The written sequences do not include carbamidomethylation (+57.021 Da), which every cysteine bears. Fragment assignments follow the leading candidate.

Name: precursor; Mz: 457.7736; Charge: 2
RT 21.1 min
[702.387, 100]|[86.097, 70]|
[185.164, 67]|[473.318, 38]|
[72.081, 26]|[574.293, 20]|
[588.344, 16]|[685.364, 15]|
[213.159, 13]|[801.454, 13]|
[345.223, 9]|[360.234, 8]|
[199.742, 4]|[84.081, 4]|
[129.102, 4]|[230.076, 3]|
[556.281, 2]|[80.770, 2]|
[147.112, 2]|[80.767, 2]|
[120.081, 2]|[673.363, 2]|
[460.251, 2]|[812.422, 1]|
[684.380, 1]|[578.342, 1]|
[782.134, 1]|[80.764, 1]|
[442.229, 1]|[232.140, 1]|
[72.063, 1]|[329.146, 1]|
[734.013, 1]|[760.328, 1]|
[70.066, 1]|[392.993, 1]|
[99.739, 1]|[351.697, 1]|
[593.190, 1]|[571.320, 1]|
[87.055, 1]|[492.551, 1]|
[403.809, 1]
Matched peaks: 702.387 y(6) | 86.097 imm L/I | 185.164 a(2) | 473.318 y(4) | 72.081 imm V | 588.344 y(5) | 685.364 y(6)-NH3 | 213.159 b(2) | 801.454 y(7) | 360.234 y(3) | 84.081 imm K-NH3 | 129.102 y(1)-H2O | 230.076 int(ND) | 147.112 y(1) | 684.380 y(6)-H2O | 442.229 b(4) | 329.146 int(VND) | 351.697 y(6)++ | 571.320 y(5)-NH3 | 87.055 imm N
Candidate: LVNDIGRK
Confidence: 99%
PTMs: none
Elemental formula: C39H71N13O12
Intensity explained: 86%
Backbone bonds with an ion: 6 of 7
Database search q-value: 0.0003
Taxon: Schistosoma mansoni
Measured neutral mass: 913.533 Da

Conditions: The biological source of the sample is Schistosoma mansoni. The sample: material: esophageal fragment of adult worm; time: adult, 45 days after mouse infection. The protease used was trypsin. Recorded on Q Exactive HF.